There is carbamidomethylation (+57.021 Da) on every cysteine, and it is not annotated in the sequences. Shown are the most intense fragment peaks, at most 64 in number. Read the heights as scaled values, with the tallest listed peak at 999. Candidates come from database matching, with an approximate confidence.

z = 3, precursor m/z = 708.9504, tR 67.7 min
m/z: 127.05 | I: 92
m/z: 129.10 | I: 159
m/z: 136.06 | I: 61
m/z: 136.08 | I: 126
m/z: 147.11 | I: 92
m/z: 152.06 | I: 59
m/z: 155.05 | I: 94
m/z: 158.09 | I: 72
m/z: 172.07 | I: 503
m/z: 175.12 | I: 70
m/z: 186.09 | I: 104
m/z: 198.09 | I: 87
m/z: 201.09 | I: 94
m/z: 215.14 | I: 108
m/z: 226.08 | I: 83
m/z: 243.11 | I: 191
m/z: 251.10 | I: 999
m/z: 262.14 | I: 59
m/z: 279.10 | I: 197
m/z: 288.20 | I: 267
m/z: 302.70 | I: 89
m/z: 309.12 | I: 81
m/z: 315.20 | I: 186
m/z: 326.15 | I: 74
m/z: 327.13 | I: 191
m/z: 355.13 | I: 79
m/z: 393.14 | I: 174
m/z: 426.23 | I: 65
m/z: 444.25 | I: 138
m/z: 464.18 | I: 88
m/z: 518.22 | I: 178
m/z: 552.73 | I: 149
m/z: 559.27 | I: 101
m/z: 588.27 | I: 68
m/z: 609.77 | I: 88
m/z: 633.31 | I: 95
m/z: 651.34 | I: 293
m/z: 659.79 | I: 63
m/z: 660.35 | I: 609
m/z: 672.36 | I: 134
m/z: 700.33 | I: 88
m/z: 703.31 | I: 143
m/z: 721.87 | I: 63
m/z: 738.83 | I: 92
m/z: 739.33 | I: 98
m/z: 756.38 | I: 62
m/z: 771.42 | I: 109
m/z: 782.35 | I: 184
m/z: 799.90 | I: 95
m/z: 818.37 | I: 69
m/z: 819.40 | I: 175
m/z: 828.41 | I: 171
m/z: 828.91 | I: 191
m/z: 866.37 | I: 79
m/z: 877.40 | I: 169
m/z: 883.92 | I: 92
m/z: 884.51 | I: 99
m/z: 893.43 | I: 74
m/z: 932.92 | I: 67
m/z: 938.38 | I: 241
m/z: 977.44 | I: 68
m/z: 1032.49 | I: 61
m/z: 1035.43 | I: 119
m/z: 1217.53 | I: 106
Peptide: DYNASASTIS(ph)PPSSM(ox)EEDK (confident)
Mods: phosphorylation on S10 and oxidation on M15 | Elemental formula: C83H130N21O40PS | Precursor error: +2.4 ppm | Explained intensity: 36% | Measured neutral mass: 2123.829 Da | Residues whose order the peaks leave open: D1-Y2, S5-S10, P12-E17
Interpreted peaks:
y1-H2O+: 129.10
imm Y: 136.08
y1+: 147.11
a2+: 251.10
y2+: 262.14
b2+: 279.10
b3+: 393.14
b4+: 464.18
y9++: 518.22
y10-H3PO4++: 552.73
y12-H3PO4++: 659.79
y13-H3PO4++: 703.31
y14-H3PO4++: 738.83
y14-H3PO4++ iso1: 739.33
y15-H3PO4++: 782.35
y8+: 938.38
y9+: 1035.43
y11-H3PO4+: 1217.53

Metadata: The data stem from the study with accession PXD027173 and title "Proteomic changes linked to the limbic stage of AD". Sample species: Homo sapiens. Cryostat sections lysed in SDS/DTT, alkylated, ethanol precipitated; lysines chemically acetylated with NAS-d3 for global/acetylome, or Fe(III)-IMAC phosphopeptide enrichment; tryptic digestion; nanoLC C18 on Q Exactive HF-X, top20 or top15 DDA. The sample: material: brain tissue, hippocampal formation; clinical group: Alzheimer's disease (Braak stage III-IV); extract: Fe(III)-IMAC phosphopeptide enrichment. Digestion: trypsin. The fragments were produced by HCD.